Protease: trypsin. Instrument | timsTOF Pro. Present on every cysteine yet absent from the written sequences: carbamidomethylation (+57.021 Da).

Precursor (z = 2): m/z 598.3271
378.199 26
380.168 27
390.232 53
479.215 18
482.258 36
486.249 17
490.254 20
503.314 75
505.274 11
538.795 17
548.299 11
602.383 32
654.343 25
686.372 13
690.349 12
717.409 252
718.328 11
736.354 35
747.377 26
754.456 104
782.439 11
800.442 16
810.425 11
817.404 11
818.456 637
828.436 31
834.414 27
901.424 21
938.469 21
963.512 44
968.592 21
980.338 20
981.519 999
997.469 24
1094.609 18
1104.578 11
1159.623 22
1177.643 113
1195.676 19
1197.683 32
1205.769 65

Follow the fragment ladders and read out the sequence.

Precursor neutral mass is 1194.640 Da (m/z 598.3271, charge state 2+).

y ladder from the C-terminus, baseline water + proton = 19.018:
y 390.232: +371.214 = a gap that this step does not resolve
y 503.314: +113.082 = L/I
y 602.383: +99.069 = V
y 717.409: +115.026 = D
y 818.456: +101.047 = T
y 981.519: +163.063 = Y
y 1094.609: +113.090 = L/I
Subtract the last y ion from the whole peptide (MH+): 101.04 = T

Combined: TLYTDVL{371.214}. These steps give only the mass of each gap. L = Leu or Ile.

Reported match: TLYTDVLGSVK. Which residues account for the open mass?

371.214 = GSVK (calculated 371.217)
Whole peptide: calculated 1194.650 Da, measured 1194.640.

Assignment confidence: high, 99%
Explained peaks: y4 390.232, y5 503.314, y6 602.383, y7 717.409, y8 818.456, y9 981.519, y10 1094.609, b3 378.199, y8-18 800.442, y9-18 963.512, y9-18^2 482.258, y10-18^2 538.795